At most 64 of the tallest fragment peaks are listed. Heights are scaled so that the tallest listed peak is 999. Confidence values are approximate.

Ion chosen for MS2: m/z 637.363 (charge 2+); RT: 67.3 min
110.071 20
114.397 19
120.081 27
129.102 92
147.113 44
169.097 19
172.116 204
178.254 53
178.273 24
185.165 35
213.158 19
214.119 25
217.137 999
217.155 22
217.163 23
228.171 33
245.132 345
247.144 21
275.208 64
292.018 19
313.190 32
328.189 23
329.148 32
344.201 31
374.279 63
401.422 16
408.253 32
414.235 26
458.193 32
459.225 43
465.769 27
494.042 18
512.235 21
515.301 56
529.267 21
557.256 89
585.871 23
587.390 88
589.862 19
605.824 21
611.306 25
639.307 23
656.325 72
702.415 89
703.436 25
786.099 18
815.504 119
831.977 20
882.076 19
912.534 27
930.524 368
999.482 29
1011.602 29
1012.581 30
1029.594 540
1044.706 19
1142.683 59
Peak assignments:
| m/z | ion |
|---|---|
| 217.137 | a2 |
| 1029.594 | y9 |
| 930.524 | y8 |
| 245.132 | b2 |
| 815.504 | y7 |
| 129.102 | y1-H2O |
| 702.415 | y6 |
| 587.390 | y5 |
| 275.208 | y2 |
| 374.279 | y3 |
| 1142.683 | y10 |
| 515.301 | y9²⁺ |
| 147.113 | y1 |
| 459.225 | b4 |
| 185.165 | internal IV-CO |
| 228.171 | internal VK |
| 313.190 | internal NVV |
| 329.148 | internal DNV |
| 408.253 | y7²⁺ |
| 344.201 | b3 |
| 465.769 | y8²⁺ |
| 214.119 | internal NV |
| 328.189 | internal IVD |
| 213.158 | internal IV |
Shortlist:
1) MIVDLDNVVKK | high
Theoretical neutral mass: 1272.7112 Da
Matched intensity: 75%
Cleavages seen: 9 of 10
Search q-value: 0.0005
Protein match: MICOS complex subunit MIC60 (IMMT, Q16891)
Location: 334-344
Organism: Homo sapiens
Observed mass: 1272.711 Da
Stretches of unproven order: N7-V8

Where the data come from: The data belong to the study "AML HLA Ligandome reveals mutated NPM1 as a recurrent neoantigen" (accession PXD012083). The sample was taken from Homo sapiens. Prep note: protease digestion skipped. Fragment ions were generated by HCD.